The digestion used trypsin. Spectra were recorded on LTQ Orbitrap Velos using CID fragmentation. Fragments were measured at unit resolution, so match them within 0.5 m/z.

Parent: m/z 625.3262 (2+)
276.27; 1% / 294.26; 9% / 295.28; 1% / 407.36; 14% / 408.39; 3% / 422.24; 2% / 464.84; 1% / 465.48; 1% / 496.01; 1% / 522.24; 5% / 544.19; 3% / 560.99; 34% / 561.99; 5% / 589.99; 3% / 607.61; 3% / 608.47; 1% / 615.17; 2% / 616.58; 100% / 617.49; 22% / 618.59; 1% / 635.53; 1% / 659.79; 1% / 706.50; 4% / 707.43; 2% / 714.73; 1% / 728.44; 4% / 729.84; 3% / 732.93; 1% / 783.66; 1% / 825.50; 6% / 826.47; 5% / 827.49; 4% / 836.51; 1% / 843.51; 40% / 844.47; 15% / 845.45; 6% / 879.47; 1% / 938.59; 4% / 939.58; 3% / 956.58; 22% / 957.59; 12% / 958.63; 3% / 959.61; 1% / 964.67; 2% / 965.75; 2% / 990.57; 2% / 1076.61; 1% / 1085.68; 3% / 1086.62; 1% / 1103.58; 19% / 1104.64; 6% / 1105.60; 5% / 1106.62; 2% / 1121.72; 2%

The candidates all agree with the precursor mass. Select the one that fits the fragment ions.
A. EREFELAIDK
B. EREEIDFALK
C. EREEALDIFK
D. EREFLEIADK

It's C: EREEALDIFK. Matches (b and y ions) = 4 for A, 7 for B, 14 for C and 4 for D.

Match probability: 0.99
Assignments: 294.26 -> y2 | 407.36 -> y3 | 522.24 -> y4 | 706.50 -> y6 | 964.67 -> y8 | 560.99 -> y9++ | 544.19 -> b4 | 728.44 -> b6 | 843.51 -> b7 | 956.58 -> b8 | 1103.58 -> b9 | 825.50 -> b7-H2O | 938.59 -> b8-H2O | 1085.68 -> b9-H2O | 616.58 -> p-H2O++ | 408.39 -> y3 isotope | 707.43 -> y6 isotope | 844.47 -> b7 isotope | 957.59 -> b8 isotope | 965.75 -> y8 isotope | 1104.64 -> b9 isotope